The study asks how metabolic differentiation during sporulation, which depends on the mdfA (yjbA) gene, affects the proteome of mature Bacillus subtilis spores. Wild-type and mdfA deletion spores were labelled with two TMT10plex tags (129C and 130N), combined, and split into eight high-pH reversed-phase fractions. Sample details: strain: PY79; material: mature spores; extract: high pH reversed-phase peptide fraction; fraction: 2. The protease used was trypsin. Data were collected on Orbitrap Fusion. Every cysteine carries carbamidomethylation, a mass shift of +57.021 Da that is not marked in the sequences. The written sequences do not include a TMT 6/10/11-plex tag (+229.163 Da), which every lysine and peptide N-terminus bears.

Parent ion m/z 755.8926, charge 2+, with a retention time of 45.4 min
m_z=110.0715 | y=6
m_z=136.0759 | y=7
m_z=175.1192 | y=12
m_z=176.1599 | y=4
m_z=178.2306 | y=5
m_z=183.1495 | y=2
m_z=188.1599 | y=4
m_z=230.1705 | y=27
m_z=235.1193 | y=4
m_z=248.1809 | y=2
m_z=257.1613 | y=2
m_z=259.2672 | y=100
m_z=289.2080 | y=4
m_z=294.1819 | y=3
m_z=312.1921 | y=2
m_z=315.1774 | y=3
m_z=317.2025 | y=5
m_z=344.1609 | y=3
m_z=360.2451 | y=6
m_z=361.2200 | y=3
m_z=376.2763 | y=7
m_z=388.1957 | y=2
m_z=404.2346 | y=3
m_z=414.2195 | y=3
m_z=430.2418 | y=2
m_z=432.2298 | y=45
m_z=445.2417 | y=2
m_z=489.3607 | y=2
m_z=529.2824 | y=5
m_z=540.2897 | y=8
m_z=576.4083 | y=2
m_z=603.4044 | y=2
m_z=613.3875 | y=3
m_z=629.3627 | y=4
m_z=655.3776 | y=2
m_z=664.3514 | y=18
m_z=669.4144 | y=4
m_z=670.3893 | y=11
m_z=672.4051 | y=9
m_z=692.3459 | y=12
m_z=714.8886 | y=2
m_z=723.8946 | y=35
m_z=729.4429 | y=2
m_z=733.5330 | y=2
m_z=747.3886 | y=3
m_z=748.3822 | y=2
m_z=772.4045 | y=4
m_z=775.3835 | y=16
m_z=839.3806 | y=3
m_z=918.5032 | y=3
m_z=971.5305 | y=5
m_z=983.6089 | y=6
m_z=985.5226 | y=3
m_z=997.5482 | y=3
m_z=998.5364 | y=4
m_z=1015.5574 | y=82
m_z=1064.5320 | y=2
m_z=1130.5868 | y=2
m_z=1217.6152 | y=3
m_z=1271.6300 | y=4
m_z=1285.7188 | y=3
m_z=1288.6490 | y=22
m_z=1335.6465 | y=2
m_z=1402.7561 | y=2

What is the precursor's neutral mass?
Applying (m/z − 1.00728) × 2 yields 1509.771 Da.

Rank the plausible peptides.
* SDPYM(ox)PLTSVR (almost certain)

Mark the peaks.
1015.5574 y9-CH4SO, 432.2298 b2, 723.8946 parent-CH4SO++, 230.1705 tag ion, 664.3514 a4, 775.3835 b5-CH4SO, 692.3459 b4, 175.1192 y1, 672.4051 y6, 136.0759 Imm-Y, 317.2025 b1, 529.2824 b3, 289.2080 a1, 985.5226 b7-CH4SO, 839.3806 b5, 294.1819 internal-PLT-H2O, 361.2200 y3, 918.5032 y8-CH4SO, 414.2195 b2-H2O, 404.2346 a2, 445.2417 y4-NH3, 312.1921 internal-PLT, 655.3776 y6-NH3, 1130.5868 y10-CH4SO, 257.1613 y2-NH3

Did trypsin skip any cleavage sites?
None were missed.

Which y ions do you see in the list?
y1, y3 and y6.